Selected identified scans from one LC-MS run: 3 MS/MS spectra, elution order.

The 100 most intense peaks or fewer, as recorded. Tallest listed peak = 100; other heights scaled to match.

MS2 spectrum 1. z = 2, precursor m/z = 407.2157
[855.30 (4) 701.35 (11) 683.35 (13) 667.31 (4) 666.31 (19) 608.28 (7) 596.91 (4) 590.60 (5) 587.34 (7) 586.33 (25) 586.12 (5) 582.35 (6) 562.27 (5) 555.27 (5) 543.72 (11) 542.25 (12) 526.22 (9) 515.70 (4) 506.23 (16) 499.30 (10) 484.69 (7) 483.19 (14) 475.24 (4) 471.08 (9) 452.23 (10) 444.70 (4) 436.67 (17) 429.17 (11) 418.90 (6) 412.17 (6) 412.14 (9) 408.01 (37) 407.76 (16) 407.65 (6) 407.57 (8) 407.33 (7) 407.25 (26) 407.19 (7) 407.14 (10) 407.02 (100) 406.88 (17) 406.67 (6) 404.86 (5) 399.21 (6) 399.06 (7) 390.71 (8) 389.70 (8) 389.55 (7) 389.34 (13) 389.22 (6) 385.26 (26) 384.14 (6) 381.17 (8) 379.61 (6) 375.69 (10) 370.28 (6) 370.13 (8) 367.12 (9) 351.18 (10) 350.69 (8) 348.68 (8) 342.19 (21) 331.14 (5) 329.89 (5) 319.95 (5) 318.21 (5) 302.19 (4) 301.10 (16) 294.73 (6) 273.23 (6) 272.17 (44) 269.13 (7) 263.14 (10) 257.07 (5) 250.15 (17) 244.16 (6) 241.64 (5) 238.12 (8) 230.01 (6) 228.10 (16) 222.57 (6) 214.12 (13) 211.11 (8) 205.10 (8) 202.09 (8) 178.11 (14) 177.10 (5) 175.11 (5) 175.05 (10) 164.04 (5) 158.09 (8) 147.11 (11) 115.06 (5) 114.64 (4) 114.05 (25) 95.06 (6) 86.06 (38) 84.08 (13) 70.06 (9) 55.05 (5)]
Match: (ac)-ANSNLPR
Assignment confidence: 99%
Alternatives: none close
Calculated monoisotopic mass: 812.4141 Da
Bonds covered: 5 of 6
Annotation:
ion	m/z
Imm-P	70.06
a1	86.06
b1	114.05
b2	228.10
y4-NH3²⁺	241.64
y4²⁺	250.15
y2	272.17
y6²⁺	350.69
y3	385.26
b4	429.17
y4	499.30
b5	542.25
y5	586.33
y6-NH3	683.35

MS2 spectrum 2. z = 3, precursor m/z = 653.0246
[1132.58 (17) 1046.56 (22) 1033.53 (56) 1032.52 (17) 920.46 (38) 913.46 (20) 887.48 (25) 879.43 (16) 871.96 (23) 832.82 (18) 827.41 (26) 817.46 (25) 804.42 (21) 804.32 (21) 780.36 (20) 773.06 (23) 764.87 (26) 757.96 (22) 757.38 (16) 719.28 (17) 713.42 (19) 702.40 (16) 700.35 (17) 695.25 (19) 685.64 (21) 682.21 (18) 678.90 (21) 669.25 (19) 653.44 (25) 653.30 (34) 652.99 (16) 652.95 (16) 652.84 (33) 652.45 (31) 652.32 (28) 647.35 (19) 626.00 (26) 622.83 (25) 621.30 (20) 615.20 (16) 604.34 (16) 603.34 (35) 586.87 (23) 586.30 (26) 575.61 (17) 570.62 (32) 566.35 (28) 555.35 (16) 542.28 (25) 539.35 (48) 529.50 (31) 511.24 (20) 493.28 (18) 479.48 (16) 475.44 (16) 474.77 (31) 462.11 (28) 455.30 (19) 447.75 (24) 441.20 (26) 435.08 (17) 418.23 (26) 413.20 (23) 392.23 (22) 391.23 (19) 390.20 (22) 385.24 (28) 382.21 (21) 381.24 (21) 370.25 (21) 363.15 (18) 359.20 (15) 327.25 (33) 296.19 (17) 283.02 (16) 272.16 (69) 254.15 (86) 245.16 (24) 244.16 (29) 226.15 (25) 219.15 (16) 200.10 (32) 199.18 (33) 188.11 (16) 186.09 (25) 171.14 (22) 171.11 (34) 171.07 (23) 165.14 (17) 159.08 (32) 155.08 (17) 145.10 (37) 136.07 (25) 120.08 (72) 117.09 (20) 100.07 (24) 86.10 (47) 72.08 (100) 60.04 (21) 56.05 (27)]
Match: LSLVAASAAQSAANVVQAGTK
Assignment confidence: 90%
Alternatives: none close
Calculated monoisotopic mass: 1956.0640 Da
Bonds covered: 5 of 20
Annotation:
ion	m/z
Imm-S	60.04
Imm-V	72.08
Imm-L/I	86.10
b3-H2O	296.19
b6	555.35
y6-NH3	586.30
y6	603.34
y6 isotope	604.34
y13²⁺	622.83
precursor-NH3³⁺	647.35
y7	702.40
b8	713.42
y9	887.48

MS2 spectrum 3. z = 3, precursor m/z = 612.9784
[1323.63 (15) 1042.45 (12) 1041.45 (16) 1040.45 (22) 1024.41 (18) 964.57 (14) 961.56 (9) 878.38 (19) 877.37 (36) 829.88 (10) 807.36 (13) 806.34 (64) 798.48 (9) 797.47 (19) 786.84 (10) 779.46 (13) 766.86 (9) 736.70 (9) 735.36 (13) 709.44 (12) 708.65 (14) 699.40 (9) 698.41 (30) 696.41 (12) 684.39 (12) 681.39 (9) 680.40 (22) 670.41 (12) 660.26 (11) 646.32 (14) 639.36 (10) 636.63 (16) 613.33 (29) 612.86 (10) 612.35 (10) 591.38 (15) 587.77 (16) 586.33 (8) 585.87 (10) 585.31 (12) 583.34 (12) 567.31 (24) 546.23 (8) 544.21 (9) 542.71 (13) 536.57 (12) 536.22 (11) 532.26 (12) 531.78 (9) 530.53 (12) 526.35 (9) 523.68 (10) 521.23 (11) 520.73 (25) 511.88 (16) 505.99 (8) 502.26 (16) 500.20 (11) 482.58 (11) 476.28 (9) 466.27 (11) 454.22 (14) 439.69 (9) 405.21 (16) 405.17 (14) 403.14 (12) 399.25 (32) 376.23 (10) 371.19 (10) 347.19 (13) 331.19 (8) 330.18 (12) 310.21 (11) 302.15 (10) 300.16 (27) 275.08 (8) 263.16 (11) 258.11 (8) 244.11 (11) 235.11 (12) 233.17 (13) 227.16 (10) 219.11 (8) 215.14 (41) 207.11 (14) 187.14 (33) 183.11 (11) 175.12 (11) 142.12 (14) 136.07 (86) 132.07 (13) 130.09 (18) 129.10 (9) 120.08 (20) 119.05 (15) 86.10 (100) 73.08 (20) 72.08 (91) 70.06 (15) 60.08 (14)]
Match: LTLADALVYAC(cam)NQGAEK
Assignment confidence: 99%
Alternatives: none close
Calculated monoisotopic mass: 1835.9087 Da
Bonds covered: 10 of 16
Source protein: Leucine aminopeptidase 3 (L484_002874, W9RX96)
Location: 438-454
Annotation:
ion	m/z
Imm-V	72.08
Imm-V isotope	73.08
Imm-L/I	86.10
y1-NH3	130.09
Imm-Y	136.07
a2	187.14
b2	215.14
int. LAD	300.16
b3-H2O	310.21
y3	347.19
y9²⁺	520.73
y9²⁺ isotope	521.23
y5	532.26
b6-H2O	567.31
b6	585.31
y6	646.32
a7	670.41
b7-H2O	680.40
b7	698.41
b8-H2O	779.46
b8	797.47
b8 isotope	798.48
y7	806.34
y8	877.37
y8 isotope	878.38
y9	1040.45
y9 isotope	1041.45
y9 2nd isotope	1042.45
y12	1323.63

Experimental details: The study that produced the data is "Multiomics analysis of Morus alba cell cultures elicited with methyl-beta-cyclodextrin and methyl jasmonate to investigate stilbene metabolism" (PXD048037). The sample was taken from Morus alba. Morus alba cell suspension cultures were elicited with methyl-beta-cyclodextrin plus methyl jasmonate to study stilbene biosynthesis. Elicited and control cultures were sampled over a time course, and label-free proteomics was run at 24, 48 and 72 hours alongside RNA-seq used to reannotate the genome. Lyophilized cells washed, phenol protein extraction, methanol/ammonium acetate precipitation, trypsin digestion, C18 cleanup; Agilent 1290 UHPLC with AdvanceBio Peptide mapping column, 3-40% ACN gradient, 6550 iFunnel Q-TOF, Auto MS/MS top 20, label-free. Recorded for this sample: material: suspension culture cells; extract: total protein, phenol extraction, tryptic digest. The protein sample was treated with trypsin for digestion. The peptide ions were fragmented by CID; the mass spectrometer was 6550 iFunnel Q-TOF LC/MS.